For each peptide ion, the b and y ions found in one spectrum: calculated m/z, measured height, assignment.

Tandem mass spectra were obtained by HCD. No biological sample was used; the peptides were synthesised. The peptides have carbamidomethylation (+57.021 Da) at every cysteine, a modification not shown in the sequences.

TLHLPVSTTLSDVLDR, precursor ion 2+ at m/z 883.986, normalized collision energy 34
```
1302.690 [100] y12
352.198 [88] b3
175.119 [18] y1
465.282 [15] b4
1415.774 [13] y13
502.298 [12] y4
1106.569 [8] y10
918.489 [3] y8
215.139 [3] b2
704.357 [2] y6
1205.637 [2] y11
1019.537 [2] y9
776.920 [2] y14^2
651.849 [2] y12^2
817.441 [1] y7
290.146 [1] y2
```

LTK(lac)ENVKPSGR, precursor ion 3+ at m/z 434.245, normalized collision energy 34
```
416.225 [100] y4
175.119 [40] y1
886.474 [29] y8
544.320 [28] y5
757.432 [28] y7
543.799 [26] y9^2
594.323 [18] y10^2
643.389 [9] y6
319.172 [8] y3
215.139 [8] b2
658.341 [7] b5
443.741 [6] y8^2
232.140 [4] y2
379.219 [3] y7^2
208.616 [3] y4^2
```

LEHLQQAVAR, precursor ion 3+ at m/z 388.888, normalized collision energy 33
```
380.193 [100] b3
345.224 [91] y3
175.119 [77] y1
416.262 [75] y4
246.156 [73] y2
544.320 [25] y5
621.336 [24] b5
493.277 [21] b4
785.463 [19] y7
672.379 [14] y6
311.171 [12] b5^2
749.394 [5] b6
461.764 [3] y8^2
173.116 [2] y3^2
243.134 [2] b2
375.201 [2] b6^2
```

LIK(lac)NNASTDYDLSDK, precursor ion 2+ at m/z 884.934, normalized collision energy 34
```
1043.453 [100] y9
1342.576 [82] y12
1114.490 [62] y10
349.172 [58] y3
740.346 [54] y6
1228.533 [54] y11
462.256 [49] y4
956.421 [48] y8
427.292 [33] b3
1542.692 [32] y13
577.283 [31] y5
855.373 [29] y7
262.140 [24] y2
227.175 [21] b2
147.113 [15] y1
1029.521 [9] b9
726.414 [7] b6
541.334 [3] b4
```

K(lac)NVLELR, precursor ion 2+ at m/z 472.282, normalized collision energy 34
```
175.119 [100] y1
743.441 [97] y6
288.203 [64] y2
629.398 [62] y5
530.330 [55] y4
315.166 [43] b2
417.246 [24] y3
414.235 [19] b3
656.361 [18] b5
```

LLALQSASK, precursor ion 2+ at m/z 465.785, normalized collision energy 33
```
704.394 [100] y7
227.175 [35] b2
392.214 [27] y4
633.357 [21] y6
234.145 [17] y2
520.273 [17] y5
817.478 [17] y8
147.113 [16] y1
305.182 [9] y3
298.213 [8] b3
```

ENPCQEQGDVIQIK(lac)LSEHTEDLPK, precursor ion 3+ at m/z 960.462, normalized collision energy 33
```
244.166 [100] y2
1055.500 [65] y9
1168.584 [60] y10
1368.701 [59] y11
1481.785 [37] y12
357.250 [36] y3
244.093 [25] b2
839.426 [23] y7
1609.843 [22] y13
702.367 [20] y6
997.526 [16] y17^2
147.113 [16] y1
968.468 [14] y8
684.854 [13] y11^2
472.277 [13] y4
805.425 [11] y13^2
1722.927 [10] y14
741.396 [10] y12^2
861.967 [9] y14^2
601.319 [8] y5
1061.555 [7] y18^2
1126.076 [7] y19^2
584.796 [6] y10^2
528.254 [5] y9^2
341.146 [5] b3
1190.106 [5] y20^2
```

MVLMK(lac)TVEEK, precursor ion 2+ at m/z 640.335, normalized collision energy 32
```
231.116 [100] b2
1049.555 [67] y8
936.471 [53] y7
147.113 [41] y1
805.430 [39] y6
344.200 [37] b3
405.198 [29] y3
504.266 [28] y4
605.314 [24] y5
276.155 [24] y2
1148.623 [10] y9
468.739 [7] y7^2
475.241 [6] b4
403.219 [3] y6^2
338.182 [3] b5^2
574.815 [2] y9^2
```

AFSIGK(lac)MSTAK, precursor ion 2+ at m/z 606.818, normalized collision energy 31
```
794.408 [100] y7
994.524 [47] y9
219.113 [40] b2
454.250 [23] y8^2
306.145 [23] b3
907.492 [20] y8
147.113 [15] y1
537.270 [14] y5
406.230 [12] y4
319.198 [8] y3
737.386 [7] y6
218.150 [6] y2
397.707 [5] y7^2
419.229 [1] b4
476.250 [1] b5
571.300 [1] y10^2
404.207 [1] b7^2
```

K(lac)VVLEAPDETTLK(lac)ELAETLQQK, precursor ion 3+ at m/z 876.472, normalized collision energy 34
```
817.441 [100] y7
1059.568 [84] y9
399.260 [79] b3
712.424 [79] b6
930.525 [76] y8
617.362 [71] y5
300.192 [71] b2
746.404 [63] y6
1259.684 [61] y10
403.230 [51] y3
641.387 [39] b5
516.314 [34] y4
147.113 [30] y1
275.171 [23] y2
1053.546 [23] b9
1372.768 [17] y11
1368.726 [16] b12
512.344 [15] b4
924.504 [13] b8
1154.594 [12] b10
1255.642 [11] b11
630.346 [7] y10^2
527.277 [6] b9^2
```

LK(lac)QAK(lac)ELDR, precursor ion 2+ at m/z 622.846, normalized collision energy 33
```
931.484 [100] y7
803.426 [50] y6
314.207 [28] b2
732.389 [18] y5
175.119 [17] y1
532.273 [13] y4
566.304 [10] y8^2
1131.600 [9] y8
442.266 [8] b3
403.230 [8] y3
290.146 [5] y2
513.303 [2] b4
842.462 [1] b6
366.698 [1] y5^2
466.246 [1] y7^2
713.419 [1] b5
402.217 [1] y6^2
```